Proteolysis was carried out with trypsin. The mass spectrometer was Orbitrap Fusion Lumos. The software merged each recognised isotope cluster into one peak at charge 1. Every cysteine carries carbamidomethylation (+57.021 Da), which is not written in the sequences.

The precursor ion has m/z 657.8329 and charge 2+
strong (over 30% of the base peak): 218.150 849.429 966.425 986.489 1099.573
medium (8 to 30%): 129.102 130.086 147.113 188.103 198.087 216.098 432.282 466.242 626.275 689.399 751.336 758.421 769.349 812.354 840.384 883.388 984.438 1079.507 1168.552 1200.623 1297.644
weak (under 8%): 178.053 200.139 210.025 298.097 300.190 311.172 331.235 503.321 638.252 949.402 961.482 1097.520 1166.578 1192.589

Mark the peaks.
* 129.10 = y1-H2O
* 130.09 = y1-NH3
* 147.11 = y1
* 188.10 = a2
* 198.09 = b2-H2O
* 200.14 = y2-H2O
* 216.10 = b2
* 218.15 = y2
* 298.10 = int(HC)
* 311.17 = b3-H2O
* 331.24 = y3
* 432.28 = y4
* 466.24 = b4
* 503.32 = y5
* 626.28 = b5
* 689.40 = y6
* 812.35 = b6
* 849.43 = y7
* 883.39 = b7
* 966.43 = b8-H2O
* 984.44 = b8
* 986.49 = y8
* 1079.51 = b9-H2O
* 1097.52 = b9
* 1099.57 = y9
* 1168.55 = b10
* 1200.62 = y10

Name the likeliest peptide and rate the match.
NTLHCWATIAK [99%]

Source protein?
ADP,ATP carrier protein (sesB, Q26365), residues 267 to 277.

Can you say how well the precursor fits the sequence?
m/z calculated: 657.8348. Resulting error: -2.9 ppm.

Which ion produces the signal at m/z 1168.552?
m/z 1168.552 corresponds to b10, i.e. the first 10 residues (NTLHCWATIA), charge 1+.

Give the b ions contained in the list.
b2, b4, b5, b6, b7, b8, b9 and b10.